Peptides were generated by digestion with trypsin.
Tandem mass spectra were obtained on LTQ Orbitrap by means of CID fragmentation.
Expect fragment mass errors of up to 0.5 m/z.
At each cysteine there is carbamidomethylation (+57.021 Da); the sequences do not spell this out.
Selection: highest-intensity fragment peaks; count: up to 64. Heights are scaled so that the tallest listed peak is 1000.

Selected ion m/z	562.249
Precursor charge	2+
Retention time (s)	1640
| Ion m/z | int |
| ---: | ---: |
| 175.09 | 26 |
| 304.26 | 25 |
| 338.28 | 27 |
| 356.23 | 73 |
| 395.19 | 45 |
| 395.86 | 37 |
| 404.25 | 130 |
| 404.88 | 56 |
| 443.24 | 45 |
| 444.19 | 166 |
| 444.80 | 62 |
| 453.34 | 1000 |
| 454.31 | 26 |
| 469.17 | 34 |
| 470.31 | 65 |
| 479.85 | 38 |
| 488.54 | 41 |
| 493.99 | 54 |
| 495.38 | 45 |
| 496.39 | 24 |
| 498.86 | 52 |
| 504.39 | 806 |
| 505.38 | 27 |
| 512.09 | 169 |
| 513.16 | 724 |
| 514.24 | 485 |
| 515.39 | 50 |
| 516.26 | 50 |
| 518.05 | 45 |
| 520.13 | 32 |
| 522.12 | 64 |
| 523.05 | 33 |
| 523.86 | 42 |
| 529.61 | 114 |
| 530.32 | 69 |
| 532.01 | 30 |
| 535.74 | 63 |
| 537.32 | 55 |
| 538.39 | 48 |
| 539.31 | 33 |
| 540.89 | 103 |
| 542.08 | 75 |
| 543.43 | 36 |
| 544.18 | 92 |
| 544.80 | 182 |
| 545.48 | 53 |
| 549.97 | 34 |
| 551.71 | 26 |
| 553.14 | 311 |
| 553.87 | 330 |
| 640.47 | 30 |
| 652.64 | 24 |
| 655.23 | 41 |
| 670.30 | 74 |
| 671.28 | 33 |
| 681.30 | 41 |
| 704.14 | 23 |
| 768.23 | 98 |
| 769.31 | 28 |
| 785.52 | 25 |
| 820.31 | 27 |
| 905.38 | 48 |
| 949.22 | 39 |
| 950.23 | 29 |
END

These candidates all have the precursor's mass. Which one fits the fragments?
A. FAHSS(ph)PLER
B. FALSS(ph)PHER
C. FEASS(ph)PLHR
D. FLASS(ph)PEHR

A fits best. Matched b and y fragment ions: 12 for A, 8 for B, 4 for C and 4 for D.

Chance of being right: 0.98
Peaks accounted for:
175.09,y1
304.26,y2
356.23,b3
404.25,y7-H3PO4++
443.24,b4
444.19,y7-H2O++
453.34,y7++
512.09,b5-H3PO4
513.16,precursor-H3PO4++
514.24,y4
515.39,y4 M+1
553.14,precursor-H2O++
670.30,y6-H3PO4
671.28,y6-H3PO4 M+1
681.30,y5
768.23,y6
769.31,y6 M+1
820.31,b7
905.38,y7
949.22,b8
950.23,b8 M+1